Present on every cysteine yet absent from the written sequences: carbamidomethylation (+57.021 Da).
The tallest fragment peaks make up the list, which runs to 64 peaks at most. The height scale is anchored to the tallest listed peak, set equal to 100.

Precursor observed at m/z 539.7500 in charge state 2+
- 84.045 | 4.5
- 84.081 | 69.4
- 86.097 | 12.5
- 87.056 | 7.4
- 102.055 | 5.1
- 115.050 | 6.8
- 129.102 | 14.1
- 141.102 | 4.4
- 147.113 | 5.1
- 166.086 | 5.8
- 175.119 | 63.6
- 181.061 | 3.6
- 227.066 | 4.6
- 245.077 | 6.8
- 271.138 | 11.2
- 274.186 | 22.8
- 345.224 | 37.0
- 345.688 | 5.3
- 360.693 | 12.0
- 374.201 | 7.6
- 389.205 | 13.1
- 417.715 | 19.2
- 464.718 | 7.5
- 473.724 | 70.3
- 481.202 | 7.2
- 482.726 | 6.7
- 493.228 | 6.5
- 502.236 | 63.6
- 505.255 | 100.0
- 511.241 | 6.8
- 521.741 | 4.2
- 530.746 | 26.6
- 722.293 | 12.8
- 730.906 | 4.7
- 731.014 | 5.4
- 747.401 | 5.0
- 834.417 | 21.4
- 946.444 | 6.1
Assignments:
mz,ion
505.255,y4
175.119,y1
345.224,y3
530.746,precursor-H2O 2+
274.186,y2
834.417,y6
417.715,y6 2+
374.201,y5 2+
245.077,b2
102.055,a1
747.401,y5
227.066,b2-H2O
84.045,imm(E-H2O)
Top hit: EDSK(gg)CAVR
How sure: near certain, 99%
Calculated monoisotopic mass: 1077.4873 Da
Cleavages seen: 6 of 7
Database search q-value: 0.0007
Neutral mass: 1077.485 Da
Residues the ladder does not order: E1-D2

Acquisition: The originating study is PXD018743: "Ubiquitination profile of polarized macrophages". The sample was prepared from Mus musculus. Proteolysis: trypsin. MS/MS on Q Exactive, fragmentation by HCD.